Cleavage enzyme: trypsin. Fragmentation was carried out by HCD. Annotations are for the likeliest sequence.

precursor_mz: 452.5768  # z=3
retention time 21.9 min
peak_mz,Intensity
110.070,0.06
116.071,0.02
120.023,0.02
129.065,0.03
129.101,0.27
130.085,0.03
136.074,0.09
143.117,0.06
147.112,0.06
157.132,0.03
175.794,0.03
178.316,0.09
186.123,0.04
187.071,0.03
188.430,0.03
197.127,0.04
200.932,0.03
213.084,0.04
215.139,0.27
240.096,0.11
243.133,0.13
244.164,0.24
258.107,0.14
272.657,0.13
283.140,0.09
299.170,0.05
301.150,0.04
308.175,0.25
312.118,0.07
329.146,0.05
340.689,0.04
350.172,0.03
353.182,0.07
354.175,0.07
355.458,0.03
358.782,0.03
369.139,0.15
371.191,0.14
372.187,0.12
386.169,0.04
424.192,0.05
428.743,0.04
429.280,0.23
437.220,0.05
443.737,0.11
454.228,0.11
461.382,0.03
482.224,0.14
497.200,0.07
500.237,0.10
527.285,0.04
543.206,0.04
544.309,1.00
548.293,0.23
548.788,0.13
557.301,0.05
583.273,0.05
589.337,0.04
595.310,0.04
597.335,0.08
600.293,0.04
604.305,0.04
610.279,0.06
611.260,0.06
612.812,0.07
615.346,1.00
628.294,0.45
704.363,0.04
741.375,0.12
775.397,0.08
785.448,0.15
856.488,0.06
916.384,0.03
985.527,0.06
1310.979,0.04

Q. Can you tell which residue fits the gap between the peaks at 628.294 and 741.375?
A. The distance between the peaks is 113.081, which fits the residue mass of leucine or isoleucine (L/I), 113.084.

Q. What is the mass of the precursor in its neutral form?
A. 1354.709 Da, found by subtracting 1.00728 from the m/z and multiplying the difference by 3.

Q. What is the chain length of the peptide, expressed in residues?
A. Residues: 13.

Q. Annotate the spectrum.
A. 129.065 internal-AG; 129.101 y1-H2O; 130.085 y1-NH3; 147.112 y1; 186.123 internal-GK; 187.071 internal-AD; 215.139 a2; 240.096 internal-EQ-H2O; 243.133 b2; 244.164 y2; 258.107 internal-EQ; 272.657 y5^2; 299.170 y6-H2O^2; 301.150 internal-DGK; 308.175 y6^2; 329.146 internal-QEA; 353.182 b3-H2O; 371.191 b3; 372.187 internal-ADGK; 386.169 internal-QEAG; 428.743 y9^2; 429.280 y4; 482.224 b4-H2O; 500.237 b4; 527.285 y5-NH3; 544.309 y5; 548.293 y11-H2O^2; 548.788 y11-NH3^2; 557.301 y11^2; 597.335 y6-H2O; 600.293 a6; 610.279 b6-H2O; 611.260 b6-NH3; 612.812 y12-H2O^2; 615.346 y6; 628.294 b6; 741.375 b7; 785.448 y8; 856.488 y9; 985.527 y10

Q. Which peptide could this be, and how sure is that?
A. LEQEAGIADGKPK (0.98)

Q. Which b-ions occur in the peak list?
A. b2, b3, b4, b6 and b7.

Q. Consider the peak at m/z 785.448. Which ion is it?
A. mz=785.448; ion=y8; description=the last 8 residues (GIADGKPK), charge 1+

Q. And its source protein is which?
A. BY PROTMAP: gi|342321546|gb|EGU13479.1| D-amino-acid oxidase [Rhodotorula glutinis ATCC 204091] (FGENESH: predicted gene_8.264, A0A0K3CHW6, Rhodotorula toruloides), residues 626 to 638 (shared; other genes: 1).

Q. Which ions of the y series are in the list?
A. y1, y2, y4, y5, y6, y8, y9, y10 and y11.